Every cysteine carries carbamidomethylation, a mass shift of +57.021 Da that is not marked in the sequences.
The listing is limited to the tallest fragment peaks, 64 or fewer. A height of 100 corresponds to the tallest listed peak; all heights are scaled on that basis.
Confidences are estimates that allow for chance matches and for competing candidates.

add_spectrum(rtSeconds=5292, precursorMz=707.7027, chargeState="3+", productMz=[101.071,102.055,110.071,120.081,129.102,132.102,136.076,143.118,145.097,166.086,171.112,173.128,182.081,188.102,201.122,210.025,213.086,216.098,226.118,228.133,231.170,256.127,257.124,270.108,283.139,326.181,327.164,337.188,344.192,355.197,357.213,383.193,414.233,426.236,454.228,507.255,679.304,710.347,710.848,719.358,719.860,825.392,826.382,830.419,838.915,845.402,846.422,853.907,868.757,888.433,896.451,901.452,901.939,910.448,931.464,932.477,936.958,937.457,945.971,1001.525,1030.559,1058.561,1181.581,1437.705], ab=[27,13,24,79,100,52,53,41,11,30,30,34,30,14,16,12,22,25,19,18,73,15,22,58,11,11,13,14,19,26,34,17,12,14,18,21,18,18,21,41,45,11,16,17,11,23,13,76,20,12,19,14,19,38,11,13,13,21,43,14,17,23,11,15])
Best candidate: NTKYGDFGKAVQQPDGLAVL [very strong]
Formula: C95H149N25O30 | Precursor error: -1.9 ppm | Intensity explained: 64% | Bonds covered: 11 of 19 | Protein: Carbonic anhydrase 2 (CA2, P00918) | Residues: 124-143 | Protein's organism: Homo sapiens | Observed mass: 2120.086 Da
What each peak is:
120.08  imm. F
853.91  b16++
231.17  y2
270.11  internal PDG
136.08  imm. Y
132.10  y1
719.86  b13++ isotope
945.97  b18++
143.12  internal AV-CO
719.36  b13++
910.45  b17++
171.11  internal AV
101.07  imm. Q
216.10  b2
845.40  b16-NH3++
257.12  internal QQ
213.09  internal PD
937.46  b18-NH3++
507.26  b4
710.85  b13-NH3++
901.94  b17-NH3++
226.12  internal QP
344.19  b3
454.23  internal PDGLA
679.30  b6
228.13  internal VQ
710.35  b13-H2O++
383.19  internal PDGL
1437.71  b13
188.10  a2
901.45  b17-H2O++
327.16  b3-NH3
936.96  b18-H2O++
326.18  b3-H2O
1181.58  b11
825.39  b15++

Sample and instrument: The sample material stems from Homo sapiens. Conditions of this sample: material: prefrontal cortex, sarkosyl-insoluble filament extract; clinical group: FTLD-TDP type C; extract: sarkosyl-insoluble, chymotrypsin digest; fraction: 4. The peptides come from proteins digested with chymotrypsin. Instrument used: Q Exactive Plus. Fragmentation used: HCD.